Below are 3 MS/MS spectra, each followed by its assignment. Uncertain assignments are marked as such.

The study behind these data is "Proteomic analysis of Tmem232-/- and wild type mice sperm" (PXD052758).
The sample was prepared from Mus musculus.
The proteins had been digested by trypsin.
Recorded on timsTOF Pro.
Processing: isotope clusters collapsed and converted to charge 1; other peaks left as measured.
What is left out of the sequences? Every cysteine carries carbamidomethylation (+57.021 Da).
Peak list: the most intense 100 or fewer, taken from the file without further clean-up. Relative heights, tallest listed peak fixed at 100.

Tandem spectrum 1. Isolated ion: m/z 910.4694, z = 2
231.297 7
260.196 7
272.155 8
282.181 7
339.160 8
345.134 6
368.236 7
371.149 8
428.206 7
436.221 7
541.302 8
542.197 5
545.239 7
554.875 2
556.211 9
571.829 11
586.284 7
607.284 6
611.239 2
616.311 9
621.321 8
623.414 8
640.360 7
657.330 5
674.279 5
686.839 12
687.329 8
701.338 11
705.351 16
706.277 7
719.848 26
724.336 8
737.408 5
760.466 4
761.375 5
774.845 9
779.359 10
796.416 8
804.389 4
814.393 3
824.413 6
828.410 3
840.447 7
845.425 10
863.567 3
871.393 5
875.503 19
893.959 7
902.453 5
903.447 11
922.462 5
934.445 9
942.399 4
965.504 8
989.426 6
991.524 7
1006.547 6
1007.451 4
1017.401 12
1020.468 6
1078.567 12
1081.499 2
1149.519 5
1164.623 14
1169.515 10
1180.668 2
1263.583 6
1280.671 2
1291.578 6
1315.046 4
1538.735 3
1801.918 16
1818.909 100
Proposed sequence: LDALQDTGMN(deam)HHLLLK
Match confidence: 70%
Competing matches: -
Fragment ions: y7 (875.50), y10 (1164.62), y15-NH3 2+ (845.43), b13 2+ (724.34), b5 (541.30), y14 2+ (796.42), y5 (623.41), y2 (260.20), y8 (1006.55), b15-H2O 2+ (828.41), b8 (814.39)

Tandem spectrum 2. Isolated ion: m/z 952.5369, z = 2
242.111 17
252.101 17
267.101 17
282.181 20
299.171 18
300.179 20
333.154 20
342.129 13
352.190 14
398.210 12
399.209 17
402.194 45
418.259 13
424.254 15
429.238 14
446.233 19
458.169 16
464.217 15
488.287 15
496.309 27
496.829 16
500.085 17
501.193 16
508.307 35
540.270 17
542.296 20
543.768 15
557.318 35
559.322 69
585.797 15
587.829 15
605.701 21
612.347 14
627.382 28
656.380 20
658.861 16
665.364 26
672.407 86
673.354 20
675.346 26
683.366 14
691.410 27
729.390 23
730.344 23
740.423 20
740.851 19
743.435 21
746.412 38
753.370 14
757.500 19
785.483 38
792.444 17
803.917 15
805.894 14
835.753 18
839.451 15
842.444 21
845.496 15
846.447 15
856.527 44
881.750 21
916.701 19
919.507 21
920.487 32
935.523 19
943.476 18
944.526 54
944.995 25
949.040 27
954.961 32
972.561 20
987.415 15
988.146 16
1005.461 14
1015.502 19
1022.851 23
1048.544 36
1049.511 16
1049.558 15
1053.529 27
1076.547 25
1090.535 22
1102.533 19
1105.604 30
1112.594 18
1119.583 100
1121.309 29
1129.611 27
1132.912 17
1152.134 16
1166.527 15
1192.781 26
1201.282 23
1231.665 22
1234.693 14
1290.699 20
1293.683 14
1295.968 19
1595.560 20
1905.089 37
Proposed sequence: not identified

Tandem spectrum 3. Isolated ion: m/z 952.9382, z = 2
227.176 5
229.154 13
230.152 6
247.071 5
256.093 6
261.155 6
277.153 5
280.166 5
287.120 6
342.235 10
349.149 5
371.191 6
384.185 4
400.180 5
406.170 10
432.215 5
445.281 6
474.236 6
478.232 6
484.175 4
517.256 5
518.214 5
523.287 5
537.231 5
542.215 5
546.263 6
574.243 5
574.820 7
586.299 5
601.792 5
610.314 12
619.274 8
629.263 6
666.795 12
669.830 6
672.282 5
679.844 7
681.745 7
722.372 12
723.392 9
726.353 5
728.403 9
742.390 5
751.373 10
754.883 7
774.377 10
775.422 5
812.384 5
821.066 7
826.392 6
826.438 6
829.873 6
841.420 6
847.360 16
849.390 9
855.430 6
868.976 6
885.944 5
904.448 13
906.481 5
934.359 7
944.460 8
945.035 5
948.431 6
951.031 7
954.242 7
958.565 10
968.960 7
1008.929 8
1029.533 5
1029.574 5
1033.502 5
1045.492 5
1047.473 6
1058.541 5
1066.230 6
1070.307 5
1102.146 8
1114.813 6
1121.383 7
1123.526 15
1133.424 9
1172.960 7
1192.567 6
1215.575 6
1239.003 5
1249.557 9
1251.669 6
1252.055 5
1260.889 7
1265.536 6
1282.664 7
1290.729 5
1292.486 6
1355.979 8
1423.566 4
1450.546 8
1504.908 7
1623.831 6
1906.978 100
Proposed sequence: AMEGLGMDEGDGEASILPI
Match confidence: 80%
Competing matches: -
Fragment ions: y2 (229.15), y3 (342.24), b15 (1450.55), b9 (934.36), b13 (1292.49), y12 (1215.58), b7-H2O (672.28)